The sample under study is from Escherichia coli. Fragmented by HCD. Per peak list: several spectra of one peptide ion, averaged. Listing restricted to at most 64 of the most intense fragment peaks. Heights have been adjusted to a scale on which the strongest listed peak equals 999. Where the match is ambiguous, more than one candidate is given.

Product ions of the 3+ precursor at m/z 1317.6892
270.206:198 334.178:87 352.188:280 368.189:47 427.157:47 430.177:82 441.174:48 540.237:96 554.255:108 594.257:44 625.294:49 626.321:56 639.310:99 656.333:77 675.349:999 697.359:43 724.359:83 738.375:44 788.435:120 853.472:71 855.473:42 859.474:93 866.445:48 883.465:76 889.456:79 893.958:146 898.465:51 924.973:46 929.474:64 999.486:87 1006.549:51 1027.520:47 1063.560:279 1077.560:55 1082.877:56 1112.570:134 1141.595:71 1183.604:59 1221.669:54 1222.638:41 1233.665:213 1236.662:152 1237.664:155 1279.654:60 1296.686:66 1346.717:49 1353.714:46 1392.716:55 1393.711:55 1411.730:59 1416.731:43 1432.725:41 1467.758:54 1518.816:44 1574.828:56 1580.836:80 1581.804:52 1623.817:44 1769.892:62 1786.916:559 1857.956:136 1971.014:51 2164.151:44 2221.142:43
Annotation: 675.35 y6, 1786.92 y18, 1063.56 y10, 1233.67 y12, 893.96 y18 2+, 1857.96 y19, 788.44 y7, 554.26 int(PDGGNI), 639.31 b8-NH3, 540.24 b7-NH3, 859.47 y8, 430.18 int(PSNM), 1580.84 b17, 656.33 b8, 883.47 b10, 929.47 y19 2+, 1769.89 y18-NH3, 1279.65 b14-H2O, 1574.83 y16, 1393.71 b15-NH3, 1392.72 b15-H2O, 1467.76 b16, 1006.55 y9, 1971.01 y20, 1346.72 y13, 866.45 b10-NH3, 441.17 int(PDGGN), 427.16 b6-NH3, 855.47 a10
Putative peptide: GNSGGALVNLN[+0.9840]GELIGIN[+0.9840]TAILAPDGGNIGIGFAIPSNMVK
How sure: 75%
Alternative assignments: GNSGGALVN[+0.9840]LN[+0.9840]GELIGINTAILAPDGGNIGIGFAIPSNMVK (prob. 10%)
The doubt is over which residue is modified.
Protein's organism: Escherichia coli